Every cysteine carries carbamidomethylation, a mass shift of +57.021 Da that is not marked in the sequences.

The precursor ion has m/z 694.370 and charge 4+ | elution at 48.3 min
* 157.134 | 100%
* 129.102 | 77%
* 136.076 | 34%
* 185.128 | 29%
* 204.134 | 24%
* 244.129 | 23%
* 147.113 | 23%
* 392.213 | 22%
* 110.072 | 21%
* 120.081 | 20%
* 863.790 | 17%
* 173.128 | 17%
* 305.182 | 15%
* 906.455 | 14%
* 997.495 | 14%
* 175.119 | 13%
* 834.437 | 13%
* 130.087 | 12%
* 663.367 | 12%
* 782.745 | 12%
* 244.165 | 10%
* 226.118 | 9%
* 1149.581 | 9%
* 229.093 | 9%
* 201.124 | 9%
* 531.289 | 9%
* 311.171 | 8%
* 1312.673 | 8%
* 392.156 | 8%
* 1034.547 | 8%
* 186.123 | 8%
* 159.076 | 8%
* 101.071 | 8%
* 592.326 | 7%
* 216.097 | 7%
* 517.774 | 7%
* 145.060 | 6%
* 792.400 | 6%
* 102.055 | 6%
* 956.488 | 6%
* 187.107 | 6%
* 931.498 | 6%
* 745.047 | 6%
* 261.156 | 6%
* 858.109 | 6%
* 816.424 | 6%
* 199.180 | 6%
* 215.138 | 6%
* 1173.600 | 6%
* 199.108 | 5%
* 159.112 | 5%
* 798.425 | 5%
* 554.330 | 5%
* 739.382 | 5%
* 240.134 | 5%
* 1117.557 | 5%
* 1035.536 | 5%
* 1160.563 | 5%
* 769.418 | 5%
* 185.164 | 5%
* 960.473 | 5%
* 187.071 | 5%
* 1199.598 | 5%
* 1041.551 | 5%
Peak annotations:
mz,ion
147.11,y1 +K
204.13,y2 +G
305.18,y3 +T
392.21,y4 +S
592.33,y6 +TV
663.37,y7 +A
792.40,y8 +E
906.46,y9 +N
1034.55,y10 +K
517.77,y10^2+
1149.58,y11 +D
739.38,y14^2+ +SLK
931.50,y17^2+ +RVQ(+0.98)
1117.56,y20^2+ +EQD
185.13,b2 +AL
798.43,b8
129.10,y1-H2O
130.09,y1-NH3
186.12,y2-H2O
187.11,y2-NH3
311.17,b4-H2O
157.13,a2
244.17,a3
145.06,SG internal
159.08,TG internal
173.13,LS-CO internal
201.12,LS internal
244.13,KD internal
101.07,Q immonium
102.06,E immonium
Assignment: ALSGVLEQDRVQ(+0.98)SLKDKNEATVSTGK
Confidence: 80%
Other contenders: ALSGVLEQ(+0.98)DRVQSLKDKNEATVSTGK 15%
Localization is not certain.
Organism: Homo sapiens

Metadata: Material from Homo sapiens was analysed. Sample conditions: strain: ZR-75-1; material: cultured breast cancer cells; health: breast carcinoma cell line; method: label-free LC-MS/MS, Q Exactive. The protein sample was treated with trypsin for digestion. Fragmentation = HCD.